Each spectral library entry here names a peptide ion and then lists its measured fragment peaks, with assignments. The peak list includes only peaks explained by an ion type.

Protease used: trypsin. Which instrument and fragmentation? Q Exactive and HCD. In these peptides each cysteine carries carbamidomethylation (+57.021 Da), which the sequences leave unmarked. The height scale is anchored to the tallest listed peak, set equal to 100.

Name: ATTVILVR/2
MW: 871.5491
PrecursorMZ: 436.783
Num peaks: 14
72.08 49 imm(V)
74.06 67 imm(T)
86.10 100 imm(L/I)
112.09 6 imm(R-NH3)
145.10 14 a2+
155.08 3 b2-H2O+
158.09 14 y1-NH3+
173.09 10 b2+
175.12 72 y1+
256.13 12 b3-H2O+
274.19 7 y2+
387.27 17 y3+
500.36 39 y4+
599.42 9 y5+
ID confidence: 99%

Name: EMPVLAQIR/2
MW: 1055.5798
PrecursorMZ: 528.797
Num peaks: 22
84.04 4 imm(E-H2O)
86.10 52 imm(L/I)
101.07 2 imm(Q)
102.06 5 a1+
104.05 3 imm(M)
158.09 3 y1-NH3+
169.13 91 PV-CO internal
175.12 26 y1+
185.13 2 LA internal
197.13 42 PV internal
233.09 35 a2+
261.09 4 b2+
288.20 2 y2+
310.21 8 PVL internal
340.13 4 b3-H2O+
398.75 18 y7++
416.26 11 y3+
439.20 3 b4-H2O+
487.30 42 y4+
600.38 100 y5+
699.45 24 y6+
796.50 48 y7+
ID confidence: 99%

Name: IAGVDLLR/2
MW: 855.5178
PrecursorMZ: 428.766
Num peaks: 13
72.08 7 imm(V)
86.10 100 imm(L/I)
157.13 23 a2+
158.09 1 y1-NH3+
175.12 7 y1+
185.13 12 b2+
199.18 4 LL-CO internal
227.18 5 LL internal
242.15 3 b3+
288.20 1 y2+
401.29 6 y3+
516.31 5 y4+
672.40 6 y6+
ID confidence: 99%

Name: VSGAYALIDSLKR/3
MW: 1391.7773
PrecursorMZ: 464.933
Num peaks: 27
136.08 100 imm(Y)
145.06 15 SG internal
159.11 46 a2+
175.12 41 y1+
187.11 26 b2+
201.12 6 SL internal
207.11 18 AY-CO internal
216.10 22 SGA internal
226.12 11 b3-H2O+
235.11 20 AY internal
292.13 21 GAY internal
306.14 7 AYA internal
363.16 14 GAYA internal
379.16 8 SGAY internal
422.77 10 y7++
458.28 12 y8++
503.33 35 y4+
539.81 12 y9++
603.84 5 y11++
604.34 8 y11++ isotope
618.36 47 y5+
647.36 7 y12++
647.86 7 y12++ isotope
731.44 62 y6+
844.52 54 y7+
915.56 40 y8+
1078.62 9 y9+
ID confidence: 99%

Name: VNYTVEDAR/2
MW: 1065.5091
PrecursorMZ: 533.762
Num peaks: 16
74.06 7 imm(T)
136.08 51 imm(Y)
158.09 5 y1-NH3+
173.13 7 TV-CO internal
175.12 26 y1+
186.12 11 a2+
197.09 37 b2-NH3+
201.12 7 TV internal
214.12 78 b2+
246.16 100 y2+
265.12 7 YT internal
361.18 10 y3+
490.22 25 y4+
589.29 47 y5+
690.34 46 y6+
853.40 35 y7+
ID confidence: 99%